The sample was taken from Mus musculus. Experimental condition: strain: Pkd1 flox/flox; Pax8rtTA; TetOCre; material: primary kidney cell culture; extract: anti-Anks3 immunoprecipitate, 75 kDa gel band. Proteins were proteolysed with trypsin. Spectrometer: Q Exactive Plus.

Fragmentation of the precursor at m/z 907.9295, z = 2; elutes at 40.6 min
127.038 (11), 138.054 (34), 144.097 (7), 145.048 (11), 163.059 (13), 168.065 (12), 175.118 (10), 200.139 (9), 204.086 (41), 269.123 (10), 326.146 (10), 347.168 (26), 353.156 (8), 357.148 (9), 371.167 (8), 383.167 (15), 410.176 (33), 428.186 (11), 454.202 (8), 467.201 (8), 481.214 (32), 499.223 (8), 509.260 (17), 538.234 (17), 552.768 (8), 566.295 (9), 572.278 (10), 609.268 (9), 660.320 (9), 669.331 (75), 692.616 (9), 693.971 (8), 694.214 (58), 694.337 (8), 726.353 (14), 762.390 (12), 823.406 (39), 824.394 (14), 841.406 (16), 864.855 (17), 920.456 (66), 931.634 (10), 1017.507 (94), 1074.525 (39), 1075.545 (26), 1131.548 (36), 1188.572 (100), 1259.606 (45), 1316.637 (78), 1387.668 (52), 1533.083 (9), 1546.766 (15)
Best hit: AGGGGGAAGAGGGPPPGPPGAGDR
Match probability: 0.99
PTMs: none | Chemical formula: C74H115N27O27 | Calculated mass: 1813.8456 Da | Mass error: -0.6 ppm | Matched intensity: 66% | Bonds covered: 15 of 23 | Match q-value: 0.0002 | Species: Mus musculus | Cleavage: one end was not made by the enzyme | Residues the ladder does not order: A1-G6, P19-A21, G22-D23
Fragment assignments:
127.038 11 ?
138.054 34 ?
144.097 7 ?
145.048 11 ?
163.059 13 ?
168.065 12 ?
175.118 10 y1
200.139 9 ?
204.086 41 ?
269.123 10 int(GGGP)
326.146 10 ?
347.168 26 y3
353.156 8 ?
357.148 9 b6
371.167 8 ?
383.167 15 ?
410.176 33 b7-18
428.186 11 b7
454.202 8 ?
467.201 8 ?
481.214 32 b8-18
499.223 8 b8
509.260 17 ?
538.234 17 b9-18
552.768 8 ?
566.295 9 ?
572.278 10 y6
609.268 9 b10-18
660.320 9 ?
669.331 75 y7
692.616 9 ?
693.971 8 ?
694.214 58 ?
694.337 8 y17(2+)
726.353 14 y8
762.390 12 ?
823.406 39 y9
824.394 14 ?
841.406 16 ?
864.855 17 ?
920.456 66 y10
931.634 10 ?
1017.507 94 y11
1074.525 39 y12
1075.545 26 ?
1131.548 36 y13
1188.572 100 y14
1259.606 45 y15
1316.637 78 y16
1387.668 52 y17
1533.083 9 ?
1546.766 15 ?